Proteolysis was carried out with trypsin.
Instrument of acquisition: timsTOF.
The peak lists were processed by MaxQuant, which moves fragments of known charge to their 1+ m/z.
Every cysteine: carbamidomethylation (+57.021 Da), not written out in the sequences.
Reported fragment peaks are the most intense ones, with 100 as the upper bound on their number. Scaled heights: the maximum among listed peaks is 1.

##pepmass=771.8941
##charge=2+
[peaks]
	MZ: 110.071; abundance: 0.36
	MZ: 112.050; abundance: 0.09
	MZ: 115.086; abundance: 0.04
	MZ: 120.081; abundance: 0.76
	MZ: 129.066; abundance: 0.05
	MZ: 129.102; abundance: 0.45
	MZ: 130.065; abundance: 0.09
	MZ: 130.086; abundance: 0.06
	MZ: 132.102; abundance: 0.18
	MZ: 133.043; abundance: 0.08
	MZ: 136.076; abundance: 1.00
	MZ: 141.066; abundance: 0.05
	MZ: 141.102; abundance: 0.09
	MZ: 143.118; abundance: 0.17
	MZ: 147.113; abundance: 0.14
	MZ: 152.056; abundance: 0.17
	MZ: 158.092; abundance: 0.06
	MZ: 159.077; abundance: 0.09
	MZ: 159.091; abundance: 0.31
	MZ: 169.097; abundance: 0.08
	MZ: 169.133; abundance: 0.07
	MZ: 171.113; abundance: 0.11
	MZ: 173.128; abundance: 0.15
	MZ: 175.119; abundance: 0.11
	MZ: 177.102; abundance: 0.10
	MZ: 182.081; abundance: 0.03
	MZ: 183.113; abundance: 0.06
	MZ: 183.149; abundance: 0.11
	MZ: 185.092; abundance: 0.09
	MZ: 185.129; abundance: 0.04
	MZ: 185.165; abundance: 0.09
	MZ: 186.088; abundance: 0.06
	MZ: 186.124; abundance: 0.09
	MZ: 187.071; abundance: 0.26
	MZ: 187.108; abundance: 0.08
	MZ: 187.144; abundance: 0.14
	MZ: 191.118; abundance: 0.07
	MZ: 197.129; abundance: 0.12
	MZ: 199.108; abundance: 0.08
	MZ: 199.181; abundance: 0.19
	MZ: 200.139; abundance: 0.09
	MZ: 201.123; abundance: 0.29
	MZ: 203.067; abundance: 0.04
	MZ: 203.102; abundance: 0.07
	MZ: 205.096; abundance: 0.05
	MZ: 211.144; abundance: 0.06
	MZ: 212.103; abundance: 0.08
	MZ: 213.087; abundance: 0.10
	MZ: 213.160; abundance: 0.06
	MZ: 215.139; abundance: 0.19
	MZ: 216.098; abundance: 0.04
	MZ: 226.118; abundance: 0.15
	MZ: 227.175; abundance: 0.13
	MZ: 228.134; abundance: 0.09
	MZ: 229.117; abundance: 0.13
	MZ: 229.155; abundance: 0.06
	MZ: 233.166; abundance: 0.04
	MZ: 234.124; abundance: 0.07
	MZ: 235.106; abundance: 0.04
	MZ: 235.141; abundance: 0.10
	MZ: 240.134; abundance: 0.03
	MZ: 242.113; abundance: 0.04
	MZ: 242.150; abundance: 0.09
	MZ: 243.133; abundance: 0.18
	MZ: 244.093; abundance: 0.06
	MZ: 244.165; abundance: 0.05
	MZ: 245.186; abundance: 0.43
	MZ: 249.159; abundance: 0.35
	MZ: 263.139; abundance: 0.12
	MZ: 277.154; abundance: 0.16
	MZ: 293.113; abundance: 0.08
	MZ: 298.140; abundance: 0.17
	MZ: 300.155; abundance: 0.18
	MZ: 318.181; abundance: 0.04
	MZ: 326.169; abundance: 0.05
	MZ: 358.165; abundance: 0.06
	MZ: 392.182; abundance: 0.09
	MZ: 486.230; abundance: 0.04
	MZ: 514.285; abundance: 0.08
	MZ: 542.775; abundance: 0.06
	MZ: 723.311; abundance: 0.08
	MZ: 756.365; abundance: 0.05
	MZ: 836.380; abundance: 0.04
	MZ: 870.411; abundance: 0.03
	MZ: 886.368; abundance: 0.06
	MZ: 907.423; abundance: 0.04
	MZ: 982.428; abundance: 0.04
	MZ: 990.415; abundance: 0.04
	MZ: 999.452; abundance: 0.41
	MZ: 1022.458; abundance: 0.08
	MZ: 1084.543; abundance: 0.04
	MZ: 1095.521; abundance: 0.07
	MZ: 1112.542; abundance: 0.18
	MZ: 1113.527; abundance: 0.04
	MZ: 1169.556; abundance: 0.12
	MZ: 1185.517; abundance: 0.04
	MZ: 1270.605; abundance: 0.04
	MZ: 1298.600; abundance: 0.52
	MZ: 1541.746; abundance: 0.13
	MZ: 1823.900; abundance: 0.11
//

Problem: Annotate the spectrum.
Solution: 110.071 imm. H, 132.102 y1, 136.076 imm. Y, 227.175 y2-H2O, 245.186 y2, 249.159 a2, 277.154 b2, 300.155 int. EIG, 392.182 b3, 756.365 b6, 870.411 b7, 982.428 b8-NH3, 999.452 b8, 1084.543 a9, 1112.542 b9, 1169.556 b10, 1270.605 a11, 1298.600 b11

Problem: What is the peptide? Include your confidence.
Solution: LYDLNHNEIGELI
Confidence: 99%